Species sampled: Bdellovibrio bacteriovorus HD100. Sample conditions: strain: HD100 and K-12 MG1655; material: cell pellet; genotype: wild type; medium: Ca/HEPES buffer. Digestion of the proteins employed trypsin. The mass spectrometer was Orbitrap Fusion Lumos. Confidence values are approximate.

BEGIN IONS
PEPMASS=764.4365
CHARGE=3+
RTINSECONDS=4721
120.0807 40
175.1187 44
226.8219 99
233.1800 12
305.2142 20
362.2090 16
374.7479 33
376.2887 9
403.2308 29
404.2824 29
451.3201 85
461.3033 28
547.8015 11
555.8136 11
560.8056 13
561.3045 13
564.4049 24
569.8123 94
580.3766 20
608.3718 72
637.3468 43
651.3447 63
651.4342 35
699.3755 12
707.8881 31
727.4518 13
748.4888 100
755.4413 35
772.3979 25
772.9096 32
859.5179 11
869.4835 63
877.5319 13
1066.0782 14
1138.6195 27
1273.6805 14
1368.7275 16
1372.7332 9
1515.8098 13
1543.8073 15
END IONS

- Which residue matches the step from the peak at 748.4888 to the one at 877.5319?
  It works out to 129.0431, which fits glutamate (E) (residue mass 129.0426).

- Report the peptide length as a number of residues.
  A total of 14 residues.

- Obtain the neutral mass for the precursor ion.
  Result 2290.288 Da; calc: (m/z − 1.00728) × 3.

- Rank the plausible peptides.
  [+304.2071]-RFDSITNYLEPSIK[+304.2071]
Certainty: 99%

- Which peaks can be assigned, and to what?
  120.0807: Imm-F | 305.2142: cleaved tag | 362.2090: b3²⁺ | 374.7479: y4²⁺ | 451.3201: y1 | 560.8056: b7-H2O²⁺ | 561.3045: b7-NH3²⁺ | 564.4049: y2 | 569.8123: b7²⁺ | 651.3447: b8²⁺ | 651.4342: y3 | 699.3755: b9-NH3²⁺ | 707.8881: b9²⁺ | 748.4888: y4 | 859.5179: y5-H2O | 877.5319: y5 | 1138.6195: b7 | 1515.8098: a10 | 1543.8073: b10

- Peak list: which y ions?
  y1, y2, y3, y4 and y5.

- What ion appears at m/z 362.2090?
  It is b3²⁺ at m/z 362.2090: the first 3 residues (RFD), charge 2+.